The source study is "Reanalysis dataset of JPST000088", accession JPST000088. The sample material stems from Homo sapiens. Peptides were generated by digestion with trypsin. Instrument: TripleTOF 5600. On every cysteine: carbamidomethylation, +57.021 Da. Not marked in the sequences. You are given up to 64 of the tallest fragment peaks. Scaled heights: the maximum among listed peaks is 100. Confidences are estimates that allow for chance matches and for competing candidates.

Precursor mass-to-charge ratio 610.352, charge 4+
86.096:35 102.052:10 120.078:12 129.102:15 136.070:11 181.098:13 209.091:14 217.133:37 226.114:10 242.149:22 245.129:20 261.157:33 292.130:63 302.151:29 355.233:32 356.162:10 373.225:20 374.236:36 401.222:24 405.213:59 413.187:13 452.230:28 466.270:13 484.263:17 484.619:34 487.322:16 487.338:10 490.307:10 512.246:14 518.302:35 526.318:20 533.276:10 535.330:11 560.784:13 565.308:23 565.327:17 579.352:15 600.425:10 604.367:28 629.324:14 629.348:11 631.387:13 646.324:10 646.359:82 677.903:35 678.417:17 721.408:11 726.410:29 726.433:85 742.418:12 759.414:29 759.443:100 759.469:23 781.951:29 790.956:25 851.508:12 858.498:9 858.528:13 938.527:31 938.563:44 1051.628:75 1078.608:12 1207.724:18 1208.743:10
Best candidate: YQLLQLVEPFGVISNHLILNK (very strong, 99%)
Modified residues: none | Theoretical neutral mass: 2437.3733 Da | Intensity explained: 70% | Backbone bonds with an ion: 15 of 20 | Protein: Matrin-3 (MATR3, P43243) | Observed mass: 2437.379 Da | Residues whose order the peaks leave open: Y1-Q2, G11-V12, N15-L17, N20-K21
Assigned peaks:
86.096 35 L/I immonium
102.052 10 ?
120.078 12 F immonium
129.102 15 y(1)-H2O
136.070 11 ?
181.098 13 ?
209.091 14 ?
217.133 37 int PF-CO
226.114 10 ?
242.149 22 int QL
245.129 20 int PF
261.157 33 y(2)
292.130 63 b(2)
302.151 29 int PFG
355.233 32 int QLL
356.162 10 ?
373.225 20 ?
374.236 36 y(3)
401.222 24 int PFGV
405.213 59 b(3)
413.187 13 ?
452.230 28 int ISNH
466.270 13 ?
484.263 17 ?
484.619 34 y(13) 3+
487.322 16 y(4)
487.338 10 ?
490.307 10 a(4)
512.246 14 ?
518.302 35 b(4)
526.318 20 y(9) 2+
533.276 10 ?
535.330 11 ?
560.784 13 ?
565.308 23 ?
565.327 17 ?
579.352 15 ?
600.425 10 ?
604.367 28 y(11) 2+
629.324 14 b(5)-NH3
629.348 11 ?
631.387 13 ?
646.324 10 ?
646.359 82 b(5)
677.903 35 y(12) 2+
678.417 17 ?
721.408 11 ?
726.410 29 ?
726.433 85 y(13) 2+
742.418 12 b(6)-NH3
759.414 29 ?
759.443 100 b(6)
759.469 23 ?
781.951 29 y(14)-H2O 2+
790.956 25 y(14) 2+
851.508 12 y(7)
858.498 9 b(7)
858.528 13 ?
938.527 31 y(8)
938.563 44 ?
1051.628 75 y(9)
1078.608 12 ?
1207.724 18 y(11)
1208.743 10 ?